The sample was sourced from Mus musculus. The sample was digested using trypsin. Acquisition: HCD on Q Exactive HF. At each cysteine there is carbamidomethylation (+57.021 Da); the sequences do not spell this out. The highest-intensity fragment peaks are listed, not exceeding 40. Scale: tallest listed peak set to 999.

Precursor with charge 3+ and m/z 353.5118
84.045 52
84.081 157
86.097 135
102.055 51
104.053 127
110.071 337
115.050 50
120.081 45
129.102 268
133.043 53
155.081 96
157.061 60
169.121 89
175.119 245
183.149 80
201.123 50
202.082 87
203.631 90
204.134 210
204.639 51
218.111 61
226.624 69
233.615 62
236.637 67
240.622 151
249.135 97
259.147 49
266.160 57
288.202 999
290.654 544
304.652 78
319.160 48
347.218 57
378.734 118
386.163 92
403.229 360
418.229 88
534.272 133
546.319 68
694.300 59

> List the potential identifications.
{"HKVCMDLR": 0.99}

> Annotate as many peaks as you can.
K-NH3 immonium 84.081 | L/I immonium 86.097 | M immonium 104.053 | H immonium 110.071 | C(cam) immonium 133.043 | y1 175.119 | b2-NH3 249.135 | b2 266.160 | y2 288.202 | b3-H2O 347.218 | b6^2 386.163 | y3 403.229 | y4 534.272 | y5 694.300

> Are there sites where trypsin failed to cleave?
Missed cleavage count: 1; located after K2.

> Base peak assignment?
m/z 288.202 = y2; the last 2 residues (LR), charge 1+.

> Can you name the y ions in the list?
y1, y2, y3, y4 and y5.

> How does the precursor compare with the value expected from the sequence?
That is an error of -2.4 ppm, since the calculated m/z is 353.5126.